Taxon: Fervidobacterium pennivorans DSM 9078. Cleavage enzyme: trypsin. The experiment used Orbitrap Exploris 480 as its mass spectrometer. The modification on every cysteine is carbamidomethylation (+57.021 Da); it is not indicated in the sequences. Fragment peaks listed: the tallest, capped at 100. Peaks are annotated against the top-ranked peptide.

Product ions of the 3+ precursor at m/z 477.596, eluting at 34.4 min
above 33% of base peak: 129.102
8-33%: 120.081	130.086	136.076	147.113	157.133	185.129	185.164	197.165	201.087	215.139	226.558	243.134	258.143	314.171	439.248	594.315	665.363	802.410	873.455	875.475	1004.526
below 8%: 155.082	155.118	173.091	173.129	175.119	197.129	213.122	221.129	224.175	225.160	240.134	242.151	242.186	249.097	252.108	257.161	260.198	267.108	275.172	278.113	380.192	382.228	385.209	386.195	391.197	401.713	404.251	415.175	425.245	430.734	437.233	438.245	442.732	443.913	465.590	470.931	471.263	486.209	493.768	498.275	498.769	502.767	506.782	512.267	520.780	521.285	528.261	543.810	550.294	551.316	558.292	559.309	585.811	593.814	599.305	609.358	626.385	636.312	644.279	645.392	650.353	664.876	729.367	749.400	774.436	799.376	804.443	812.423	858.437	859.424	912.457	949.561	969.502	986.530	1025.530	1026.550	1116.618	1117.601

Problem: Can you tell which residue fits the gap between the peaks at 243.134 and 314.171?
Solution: Observed 71.037, residue mass 71.037, matched to alanine (A).

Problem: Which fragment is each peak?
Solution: y1 +K = 147.113, y2 +L = 260.198, y5 +QEK = 645.392, y6 +E = 774.436, y7 +T = 875.475, y7²⁺ = 438.245, y8 +E = 1004.526, y8²⁺ = 502.767, y9 +L = 1117.601, y9²⁺ = 559.309, b2 +LE = 243.134, b3 +A = 314.171, y1-H2O = 129.102, y1-NH3 = 130.086, a2 = 215.139

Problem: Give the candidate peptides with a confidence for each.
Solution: LEALETEQEKLK
Certainty: 99%
Not ruled out: -
Likely co-fragmented peptide: KLAELAHNYLQK (3+, m/z 476.61): b2 = 242.186, y2 = 275.172, y4 = 551.316, b6 = 626.385, y5 = 665.363, y7 = 873.455